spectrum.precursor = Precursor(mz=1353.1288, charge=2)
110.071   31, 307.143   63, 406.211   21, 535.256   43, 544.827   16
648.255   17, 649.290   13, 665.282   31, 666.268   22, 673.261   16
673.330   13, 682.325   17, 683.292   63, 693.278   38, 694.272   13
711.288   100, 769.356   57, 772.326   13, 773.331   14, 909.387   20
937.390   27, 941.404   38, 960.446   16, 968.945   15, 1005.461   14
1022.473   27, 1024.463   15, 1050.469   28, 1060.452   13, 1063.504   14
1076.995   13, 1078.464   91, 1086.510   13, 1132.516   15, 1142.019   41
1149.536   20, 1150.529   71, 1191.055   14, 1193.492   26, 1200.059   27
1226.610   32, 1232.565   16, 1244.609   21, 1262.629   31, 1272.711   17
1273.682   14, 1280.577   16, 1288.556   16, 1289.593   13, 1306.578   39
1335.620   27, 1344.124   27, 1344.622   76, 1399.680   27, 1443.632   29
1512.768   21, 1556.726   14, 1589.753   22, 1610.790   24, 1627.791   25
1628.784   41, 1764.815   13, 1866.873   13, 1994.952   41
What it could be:
- ELGC(+57.02)NHPEIVLHLDHGDSFEVC(+57.02)K, secure, 99%
Molecular formula: C116H177N33O38S2
Theoretical neutral mass: 2704.2374 Da
Precursor error: +2.1 ppm
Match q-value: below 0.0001
Source protein: Fructose-1,6-bisphosphate aldolase (fba, A0A0H5B5V1)
Organism: Prevotella intermedia
Observed mass: 2704.243 Da
Stretches of unproven order: E1-H6, P7-E8, G16-D17, C22-K23
Identified fragments:
ion	m/z
H immonium	110.071
y2	307.143
y3	406.211
y4	535.256
y5	682.325
a6	683.292
b6-H2O	693.278
b6	711.288
y6	769.356
a8	909.387
b8	937.390
y8	941.404
b17-NH3++	960.446
b17++	968.945
a9	1022.473
b9	1050.469
y9-H2O	1060.452
b19-H2O++	1076.995
y9	1078.464
b10-NH3	1132.516
b20-NH3++	1142.019
b10	1149.536
b20++	1150.529
b21-H2O++	1191.055
y10	1193.492
b21++	1200.059
b11-H2O	1244.609
b11	1262.629
y11-H2O	1288.556
y11	1306.578
precursor-H2O++	1344.124
precursor-NH3++	1344.622
b12	1399.680
y12	1443.632
b13	1512.768
y13	1556.726
b14	1627.791
b14 M+1	1628.784
y17	1994.952

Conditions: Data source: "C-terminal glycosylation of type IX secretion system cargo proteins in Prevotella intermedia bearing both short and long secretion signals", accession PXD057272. Sample organism: Prevotella intermedia ATCC 25611 = DSM 20706. The sample: strain: ATCC 25611; medium: brain-heart infusion and tryptic soy broth with hemin, vitamin K and cysteine; time: 24 h growth. Digest: trypsin. MS/MS acquired on Orbitrap Fusion Lumos.